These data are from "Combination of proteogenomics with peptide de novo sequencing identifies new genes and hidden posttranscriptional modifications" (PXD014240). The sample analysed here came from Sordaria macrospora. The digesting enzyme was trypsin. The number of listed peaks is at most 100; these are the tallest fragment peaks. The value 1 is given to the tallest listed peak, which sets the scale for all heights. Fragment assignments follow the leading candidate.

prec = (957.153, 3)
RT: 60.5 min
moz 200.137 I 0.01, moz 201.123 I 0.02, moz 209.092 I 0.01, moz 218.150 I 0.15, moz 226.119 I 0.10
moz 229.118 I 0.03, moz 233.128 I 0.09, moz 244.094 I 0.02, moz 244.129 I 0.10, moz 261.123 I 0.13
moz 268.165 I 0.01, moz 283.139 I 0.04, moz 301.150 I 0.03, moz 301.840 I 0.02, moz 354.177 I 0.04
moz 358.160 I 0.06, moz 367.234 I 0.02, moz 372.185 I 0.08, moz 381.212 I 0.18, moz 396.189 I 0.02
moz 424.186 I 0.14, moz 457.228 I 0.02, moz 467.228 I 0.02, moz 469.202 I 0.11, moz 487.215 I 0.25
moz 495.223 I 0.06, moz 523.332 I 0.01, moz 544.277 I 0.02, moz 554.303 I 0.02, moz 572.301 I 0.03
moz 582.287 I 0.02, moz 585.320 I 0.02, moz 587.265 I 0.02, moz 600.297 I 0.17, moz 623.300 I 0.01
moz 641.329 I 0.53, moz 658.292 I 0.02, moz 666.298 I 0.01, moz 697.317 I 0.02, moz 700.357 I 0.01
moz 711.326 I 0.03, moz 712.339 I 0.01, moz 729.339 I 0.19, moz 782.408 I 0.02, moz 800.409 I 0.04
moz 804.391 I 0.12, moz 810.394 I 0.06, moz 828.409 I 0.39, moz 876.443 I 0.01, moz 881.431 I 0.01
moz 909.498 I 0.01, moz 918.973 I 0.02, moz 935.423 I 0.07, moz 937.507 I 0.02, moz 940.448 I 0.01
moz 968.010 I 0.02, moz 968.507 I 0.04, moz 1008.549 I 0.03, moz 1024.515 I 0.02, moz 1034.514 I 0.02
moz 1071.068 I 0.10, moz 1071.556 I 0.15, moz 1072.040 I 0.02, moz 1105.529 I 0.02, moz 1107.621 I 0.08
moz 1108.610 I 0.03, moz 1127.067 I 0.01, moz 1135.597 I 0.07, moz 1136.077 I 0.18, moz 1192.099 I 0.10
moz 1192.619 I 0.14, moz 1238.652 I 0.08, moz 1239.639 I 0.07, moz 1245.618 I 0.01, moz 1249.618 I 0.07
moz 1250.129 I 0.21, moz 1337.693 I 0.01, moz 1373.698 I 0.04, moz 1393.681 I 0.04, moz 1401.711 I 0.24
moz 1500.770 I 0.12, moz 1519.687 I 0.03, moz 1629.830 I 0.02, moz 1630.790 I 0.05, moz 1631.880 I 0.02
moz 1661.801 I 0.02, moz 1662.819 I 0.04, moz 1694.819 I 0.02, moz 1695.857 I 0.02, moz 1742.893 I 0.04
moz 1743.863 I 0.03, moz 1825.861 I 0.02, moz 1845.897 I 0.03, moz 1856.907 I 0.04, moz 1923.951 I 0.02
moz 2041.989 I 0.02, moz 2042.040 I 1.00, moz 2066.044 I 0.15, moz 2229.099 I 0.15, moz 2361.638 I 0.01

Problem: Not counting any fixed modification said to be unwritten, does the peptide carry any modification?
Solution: Negative.

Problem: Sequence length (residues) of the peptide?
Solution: It has 26 residues.

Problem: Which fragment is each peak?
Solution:
m/z 218.150: y2
m/z 381.212: y3
m/z 544.277: y4
m/z 641.329: y5
m/z 804.391: y6
m/z 935.423: y7
m/z 1034.514: y8
m/z 1105.529: y9
m/z 1519.687: y13
m/z 1845.897: y16
m/z 2042.040: y18
m/z 1071.068: y19^2
m/z 1135.597: y20^2
m/z 1192.099: y21^2
m/z 1249.618: y22^2
m/z 244.094: b3
m/z 372.185: b4
m/z 487.215: b5
m/z 600.297: b6
m/z 729.339: b7
m/z 828.409: b8
m/z 1024.515: b10
m/z 968.010: b19^2
m/z 2066.044: b20
m/z 2229.099: b21
m/z 200.137: y2-H2O
m/z 201.123: y2-NH3
m/z 1127.067: y20-NH3^2
m/z 354.177: b4-H2O
m/z 469.202: b5-H2O
m/z 582.287: b6-H2O
m/z 711.326: b7-H2O
m/z 810.394: b8-H2O
m/z 572.301: a6
m/z 800.409: a8
m/z 229.118: internal DL
m/z 233.128: internal YP-CO
m/z 244.129: internal DK
m/z 261.123: internal YP
m/z 268.165: internal PVA
m/z 301.150: internal GDK
m/z 358.160: internal DLE
m/z 367.234: internal VPVA
m/z 424.186: internal YPY
m/z 457.228: internal DLEV
m/z 495.223: internal PYYA
m/z 523.332: internal PVAVR

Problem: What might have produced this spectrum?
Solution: AGDKDLEVPVAVRPTSEAVMYPYYAK
P(correct): 99%

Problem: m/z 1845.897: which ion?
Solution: That peak, m/z 1845.897, is y16: the last 16 residues (AVRPTSEAVMYPYYAK), charge 1+.

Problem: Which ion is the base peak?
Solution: m/z 2042.040 is y18: the last 18 residues (PVAVRPTSEAVMYPYYAK), charge 1+.

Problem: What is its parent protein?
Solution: Proline--tRNA ligase (SMACR_01158, A0A8S8ZFQ8), residues 141 to 166.

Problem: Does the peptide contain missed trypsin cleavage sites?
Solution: Total missed: 1 (after K4).